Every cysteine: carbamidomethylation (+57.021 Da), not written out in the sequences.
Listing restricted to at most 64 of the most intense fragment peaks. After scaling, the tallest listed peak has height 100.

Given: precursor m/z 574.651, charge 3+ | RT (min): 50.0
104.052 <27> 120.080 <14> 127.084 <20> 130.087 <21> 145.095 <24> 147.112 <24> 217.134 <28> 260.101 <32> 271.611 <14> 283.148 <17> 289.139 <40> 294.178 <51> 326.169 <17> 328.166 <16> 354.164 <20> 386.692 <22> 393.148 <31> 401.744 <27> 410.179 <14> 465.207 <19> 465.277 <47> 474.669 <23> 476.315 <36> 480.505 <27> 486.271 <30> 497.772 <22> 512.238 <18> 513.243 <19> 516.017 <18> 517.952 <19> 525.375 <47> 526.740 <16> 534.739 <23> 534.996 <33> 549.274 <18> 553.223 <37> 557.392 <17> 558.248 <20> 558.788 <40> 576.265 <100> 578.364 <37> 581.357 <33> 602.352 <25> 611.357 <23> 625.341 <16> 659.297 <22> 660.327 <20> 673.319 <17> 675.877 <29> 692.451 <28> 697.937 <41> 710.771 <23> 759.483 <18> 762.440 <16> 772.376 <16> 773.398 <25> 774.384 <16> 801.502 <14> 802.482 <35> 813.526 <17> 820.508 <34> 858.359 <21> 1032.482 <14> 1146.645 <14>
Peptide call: EEIFGPVMQILK(carb)FK
Estimated confidence: fairly high
Mods: carbamylation on K12
Matched intensity: 35%
Bond coverage: 9 of 13
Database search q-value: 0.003
From protein: Aldehyde dehydrogenase, mitochondrial (ALDH2, P05091)
Protein's organism: Homo sapiens
Order taken from the database: E1-I3, M8-I10
Assignments: 104.052 is immonium M; 120.080 is immonium F; 130.087 is y1-NH3; 147.112 is y1; 294.178 is y2; 328.166 is int(PVM); 354.164 is b3-H2O; 401.744 is y6-NH3++; 465.277 is y3; 486.271 is int(MQIL); 558.248 is b5-H2O; 576.265 is b5; 578.364 is y4; 602.352 is y10++; 673.319 is b6; 675.877 is y11++; 772.376 is b7; 802.482 is y6-NH3; 1146.645 is y9

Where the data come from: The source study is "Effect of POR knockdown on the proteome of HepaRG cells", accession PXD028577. Species of origin: Homo sapiens. Proteomic effects of CRISPR/Cas9-mediated POR knockdown in the human hepatic cell line HepaRG were studied. Two independent POR knockdown lines were compared with a vector control line using label-free LC-MS/MS, with three biological replicates each. The proteins underwent trypsin digestion. The instrument used was 6550 iFunnel Q-TOF LC/MS.